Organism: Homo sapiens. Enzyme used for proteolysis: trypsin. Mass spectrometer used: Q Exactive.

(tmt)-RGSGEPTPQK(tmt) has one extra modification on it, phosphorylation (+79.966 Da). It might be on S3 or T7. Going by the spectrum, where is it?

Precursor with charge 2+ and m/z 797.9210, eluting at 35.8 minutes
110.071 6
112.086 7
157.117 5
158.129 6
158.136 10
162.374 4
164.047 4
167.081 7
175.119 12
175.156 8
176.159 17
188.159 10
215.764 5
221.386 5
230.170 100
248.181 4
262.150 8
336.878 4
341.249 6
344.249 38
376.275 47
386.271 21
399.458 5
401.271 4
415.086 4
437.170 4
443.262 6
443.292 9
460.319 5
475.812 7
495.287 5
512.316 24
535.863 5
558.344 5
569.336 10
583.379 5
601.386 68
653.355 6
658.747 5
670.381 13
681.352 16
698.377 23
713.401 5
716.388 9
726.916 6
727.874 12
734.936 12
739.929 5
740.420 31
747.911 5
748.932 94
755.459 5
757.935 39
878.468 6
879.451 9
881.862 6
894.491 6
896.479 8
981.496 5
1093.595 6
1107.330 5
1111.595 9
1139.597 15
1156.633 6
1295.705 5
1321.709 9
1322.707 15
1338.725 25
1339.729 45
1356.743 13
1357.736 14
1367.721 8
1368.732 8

b5 at 716.388 and y5 at 879.451 will fit T7 but will not fit S3. The site is T7, and the peptide is written (tmt)-RGSGEPT(ph)PQK(tmt).

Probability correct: 0.99
Ion assignments:
- tag ion, 230.170
- p-H3PO4++, 748.932
- y3, 601.386
- y1, 376.275
- b3-H2O, 512.316
- b5-H2O, 698.377
- b1, 386.271
- b4-H2O, 569.336
- b5, 716.388
- y9-H3PO4, 1111.595
- b2, 443.292
- y5, 879.451
- b7-H3PO4, 896.479
- Imm-R-NH3, 112.086
- y3-H2O, 583.379